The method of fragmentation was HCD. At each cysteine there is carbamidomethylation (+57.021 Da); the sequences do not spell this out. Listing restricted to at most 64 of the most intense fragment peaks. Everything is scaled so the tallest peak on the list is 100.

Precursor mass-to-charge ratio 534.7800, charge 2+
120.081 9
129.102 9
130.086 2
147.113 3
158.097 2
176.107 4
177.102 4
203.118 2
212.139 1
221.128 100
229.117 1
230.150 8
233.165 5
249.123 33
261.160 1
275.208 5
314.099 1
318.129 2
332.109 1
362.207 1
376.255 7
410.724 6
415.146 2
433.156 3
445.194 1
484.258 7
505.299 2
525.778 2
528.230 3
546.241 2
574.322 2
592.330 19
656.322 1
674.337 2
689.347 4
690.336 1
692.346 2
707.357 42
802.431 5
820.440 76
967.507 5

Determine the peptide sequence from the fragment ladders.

Taking the precursor at m/z 534.7800 with its charge of 2+, we get a neutral mass of 1067.545 Da.

Beginning at water plus a proton (19.018), read the y ions from the C-terminus:
y1 147.113: +128.095 = K
y2 275.208: +128.095 = K
y3 376.255: +101.047 = T
y4 505.299: +129.044 = E
y5 592.330: +87.031 = S
y6 707.357: +115.027 = D
y7 820.440: +113.083 = L/I
y8 967.507: +147.067 = F
Beyond the last y ion, up to the whole peptide (MH+): 101.05 = T

Beginning at a proton (1.007), read the b ions from the N-terminus:
b2 249.123: +248.116 = possibly F + T
b3 362.207: +113.084 = L/I

The assignment is TFIDSETKK, and calculation gives its mass as 1067.550 Da. Note that the steps do not separate L from I.

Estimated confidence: 99%
Marked peaks:
  120.08 Imm-F
  129.10 y_1-H2O+
  130.09 y_1-NH3+
  147.11 y_1+
  212.14 internal-TK-H2O
  221.13 a_2+
  229.12 internal-ID
  230.15 internal-TK
  233.17 internal-FI-CO
  249.12 b_2+
  261.16 internal-FI
  275.21 y_2+
  314.10 internal-DSE-H2O
  318.13 internal-SET
  332.11 internal-DSE
  362.21 b_3+
  376.26 y_3+
  410.72 y_7++
  433.16 internal-DSET
  445.19 internal-IDSE
  484.26 y_8++
  505.30 y_4+
  525.78 prec-H2O++
  574.32 y_5-H2O+
  592.33 y_5+
  689.35 y_6-H2O+
  690.34 y_6-NH3+
  707.36 y_6+
  802.43 y_7-H2O+
  820.44 y_7+
  967.51 y_8+